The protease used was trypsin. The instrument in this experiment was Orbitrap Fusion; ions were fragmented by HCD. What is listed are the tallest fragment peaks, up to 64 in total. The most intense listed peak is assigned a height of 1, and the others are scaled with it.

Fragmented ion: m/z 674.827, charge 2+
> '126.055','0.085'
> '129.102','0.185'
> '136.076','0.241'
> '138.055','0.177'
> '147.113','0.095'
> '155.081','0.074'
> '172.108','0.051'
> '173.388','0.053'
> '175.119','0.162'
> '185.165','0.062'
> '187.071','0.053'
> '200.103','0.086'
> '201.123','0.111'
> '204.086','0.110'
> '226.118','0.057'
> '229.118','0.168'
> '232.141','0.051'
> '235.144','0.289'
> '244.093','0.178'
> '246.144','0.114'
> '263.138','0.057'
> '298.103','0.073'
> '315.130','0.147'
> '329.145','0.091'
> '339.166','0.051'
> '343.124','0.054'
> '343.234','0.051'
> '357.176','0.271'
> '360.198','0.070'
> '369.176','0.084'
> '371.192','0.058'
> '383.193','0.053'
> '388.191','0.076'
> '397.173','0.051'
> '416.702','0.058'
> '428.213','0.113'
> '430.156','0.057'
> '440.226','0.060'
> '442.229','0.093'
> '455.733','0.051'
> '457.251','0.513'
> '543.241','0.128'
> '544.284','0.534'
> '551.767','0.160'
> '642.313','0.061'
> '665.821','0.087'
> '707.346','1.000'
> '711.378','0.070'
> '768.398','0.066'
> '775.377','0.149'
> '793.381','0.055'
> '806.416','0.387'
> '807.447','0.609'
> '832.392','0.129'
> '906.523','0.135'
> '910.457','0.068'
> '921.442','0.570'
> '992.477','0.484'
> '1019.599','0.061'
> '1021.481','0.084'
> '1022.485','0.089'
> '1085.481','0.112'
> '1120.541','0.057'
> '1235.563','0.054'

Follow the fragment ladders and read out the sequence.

The precursor appears at m/z 674.827 with charge 2+; its neutral mass is 1347.639 Da.

y ions in order from the C-terminus, measured from water plus a proton (19.018):
y1 175.119: +156.101 = R
y2 232.141: +57.022 = G
y ion 360.198: +128.057 = possibly Q, or A + G (order not shown)
y ion 457.251: +97.053 = P
y ion 544.284: +87.033 = S
y ion 707.346: +163.062 = Y
y ion 806.416: +99.070 = V
y ion 921.442: +115.026 = D
y ion 992.477: +71.035 = A
y ion 1120.541: +128.064 = Q
y ion 1235.563: +115.022 = D
From the last y ion to the intact peptide (MH+): 113.08 = L/I

Reading the b ions from the N-terminus, with a proton (1.007) as the start:
b2 229.118: +228.111 = possibly D + L/I, or E + V, or M + P (order not shown)
b3 357.176: +128.058 = Q
b4 428.213: +71.037 = A
b5 543.241: +115.028 = D
b6 642.313: +99.072 = V

Together the steps give LDQADVYSP<128.057>GR, with each open stretch written as its mass. Each L may be isoleucine.

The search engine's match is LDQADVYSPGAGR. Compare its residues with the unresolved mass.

GA weighs 128.059, for the gap of 128.057.
Peptide mass: 1347.642 Da (calculated).

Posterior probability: 99%
Ions assigned:
mz,ion
136.08,Y immonium
155.08,int. PG
172.11,int. QA-CO
175.12,y1
187.07,int. AD
200.10,int. QA
201.12,a2
226.12,int. PGA
229.12,b2
232.14,y2
235.14,int. VY-CO
244.09,int. DQ
263.14,int. VY
315.13,int. DQA
339.17,b3-H2O
357.18,b3
360.20,y4
428.21,b4
430.16,int. DQAD
440.23,y5-NH3
457.25,y5
543.24,b5
544.28,y6
551.77,y11-H2O++
642.31,b6
665.82,precursor-H2O++
707.35,y7
806.42,y8
921.44,y9
992.48,y10
1120.54,y11
1235.56,y12